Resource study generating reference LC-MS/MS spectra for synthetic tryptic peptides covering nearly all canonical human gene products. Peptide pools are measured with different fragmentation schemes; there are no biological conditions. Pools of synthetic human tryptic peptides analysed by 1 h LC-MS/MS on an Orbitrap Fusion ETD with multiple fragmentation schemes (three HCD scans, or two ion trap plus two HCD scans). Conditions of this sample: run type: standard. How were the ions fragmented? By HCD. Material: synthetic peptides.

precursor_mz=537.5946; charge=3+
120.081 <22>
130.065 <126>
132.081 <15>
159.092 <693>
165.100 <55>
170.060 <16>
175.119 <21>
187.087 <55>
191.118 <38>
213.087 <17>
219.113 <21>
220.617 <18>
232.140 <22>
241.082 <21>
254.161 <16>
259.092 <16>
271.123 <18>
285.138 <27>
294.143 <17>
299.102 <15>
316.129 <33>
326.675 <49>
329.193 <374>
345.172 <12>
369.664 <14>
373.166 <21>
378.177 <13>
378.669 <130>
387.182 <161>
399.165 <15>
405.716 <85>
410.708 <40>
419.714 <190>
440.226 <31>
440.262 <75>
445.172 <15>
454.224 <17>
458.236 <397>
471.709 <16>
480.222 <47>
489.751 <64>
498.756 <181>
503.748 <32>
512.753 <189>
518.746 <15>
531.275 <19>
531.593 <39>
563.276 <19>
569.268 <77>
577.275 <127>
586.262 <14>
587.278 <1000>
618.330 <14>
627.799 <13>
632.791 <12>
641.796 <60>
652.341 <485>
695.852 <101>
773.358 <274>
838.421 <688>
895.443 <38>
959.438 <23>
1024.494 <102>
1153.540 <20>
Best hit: PRVSPDWWEEPGR
Posterior probability: 99%
Other possibilities: -
Calculated monoisotopic mass: 1609.7637 Da
Precursor error: -1.1 ppm
Share of listed intensity explained: 86%
What each peak is:
175.12,y1 +R
232.14,y2 +G
329.19,y3 +P
165.10,y3^2+
458.24,y4 +E
587.28,y5 +E
294.14,y5^2+
773.36,y6 +W
387.18,y6^2+
959.44,y7 +W
480.22,y7^2+
586.26,y9^2+ +PD
254.16,b2 +PR
440.26,b4 +VS
652.34,b6 +PD
326.68,b6^2+
838.42,b7 +W
419.71,b7^2+
1024.49,b8 +W
512.75,b8^2+
1153.54,b9 +E
577.28,b9^2+
641.80,b10^2+ +E
440.23,y4-H2O
220.62,y4-H2O^2+
569.27,y5-H2O
285.14,y5-H2O^2+
378.18,y6-H2O^2+
378.67,y6-NH3^2+
471.71,y7-NH3^2+
410.71,b7-H2O^2+
503.75,b8-H2O^2+
632.79,b10-H2O^2+
531.59,parent-H2O^3+
213.09,internal-PD
241.08,internal-EE-H2O
259.09,internal-EE
316.13,internal-WE
345.17,internal-WW-CO
373.17,internal-WW
399.17,internal-PDW
445.17,internal-WEE
159.09,imm. W